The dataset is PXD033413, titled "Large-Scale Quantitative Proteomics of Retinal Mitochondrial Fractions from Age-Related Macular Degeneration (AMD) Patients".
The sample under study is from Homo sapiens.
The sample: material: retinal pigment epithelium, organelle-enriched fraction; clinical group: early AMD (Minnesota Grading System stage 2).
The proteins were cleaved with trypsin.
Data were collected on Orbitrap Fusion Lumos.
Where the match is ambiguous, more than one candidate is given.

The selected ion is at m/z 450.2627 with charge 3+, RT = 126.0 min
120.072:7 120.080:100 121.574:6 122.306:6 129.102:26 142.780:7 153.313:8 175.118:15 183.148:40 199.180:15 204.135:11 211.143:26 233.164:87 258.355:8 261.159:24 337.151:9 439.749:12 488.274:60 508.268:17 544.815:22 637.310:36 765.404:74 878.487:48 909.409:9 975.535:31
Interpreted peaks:
* 175.118 = y1 +R
* 508.268 = y3 +WF
* 637.310 = y4 +E
* 765.404 = y5 +K
* 878.487 = y6 +L
* 439.749 = y6²⁺
* 975.535 = y7 +P
* 488.274 = y7²⁺
* 544.815 = y8²⁺ +I
* 261.159 = b2 +FI
* 233.164 = a2
* 183.148 = internal IP-CO
* 211.143 = internal IP
* 120.080 = F immonium
Call: FIIPLKEWFR (prob. 0.99)
Modified residues: none | Calculated mass: 1347.7703 Da | Precursor mass error: -3.0 ppm | Intensity explained: 84% | Bonds covered: 7 of 9 | Source protein: Protein sel-1 homolog 3 (SEL1L3, Q68CR1) | Location: 348-357 | Measured neutral mass: 1347.766 Da | Stretches of unproven order: F1-I2, W8-F9